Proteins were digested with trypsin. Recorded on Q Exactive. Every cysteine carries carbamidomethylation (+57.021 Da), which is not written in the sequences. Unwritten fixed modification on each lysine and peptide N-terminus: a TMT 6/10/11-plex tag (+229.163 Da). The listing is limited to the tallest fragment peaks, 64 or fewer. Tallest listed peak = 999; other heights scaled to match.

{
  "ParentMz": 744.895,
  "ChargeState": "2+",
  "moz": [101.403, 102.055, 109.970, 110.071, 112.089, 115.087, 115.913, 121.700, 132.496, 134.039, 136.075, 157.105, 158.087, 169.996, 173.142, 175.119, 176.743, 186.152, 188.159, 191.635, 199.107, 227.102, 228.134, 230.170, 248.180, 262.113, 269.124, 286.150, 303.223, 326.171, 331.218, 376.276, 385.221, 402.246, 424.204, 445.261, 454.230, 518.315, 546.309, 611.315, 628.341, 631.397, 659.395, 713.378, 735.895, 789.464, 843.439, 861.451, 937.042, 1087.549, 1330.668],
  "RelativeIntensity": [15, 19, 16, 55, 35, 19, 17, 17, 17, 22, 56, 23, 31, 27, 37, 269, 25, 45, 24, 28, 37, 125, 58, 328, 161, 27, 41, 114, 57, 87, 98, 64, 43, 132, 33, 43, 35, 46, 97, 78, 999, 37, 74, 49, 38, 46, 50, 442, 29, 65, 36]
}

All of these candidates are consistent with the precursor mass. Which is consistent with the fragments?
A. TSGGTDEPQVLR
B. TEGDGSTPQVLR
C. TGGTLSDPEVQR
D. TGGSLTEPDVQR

Candidate C: TGGTLSDPEVQR.

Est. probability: 99%
Fragment annotation:
175.119 → y1
402.246 → y3
628.341 → y5
331.218 → b1
445.261 → b3
546.309 → b4
659.395 → b5
861.451 → b7
1087.549 → b9
286.150 → y2-NH3
385.221 → y3-NH3
611.315 → y5-NH3
843.439 → b7-H2O
303.223 → a1
518.315 → a4
631.397 → a5
735.895 → p-H2O++
199.107 → int PE-CO
227.102 → int PE
228.134 → int VQ
326.171 → int PEV
454.230 → int PEVQ
102.055 → imm(E)
230.170 → cleaved tag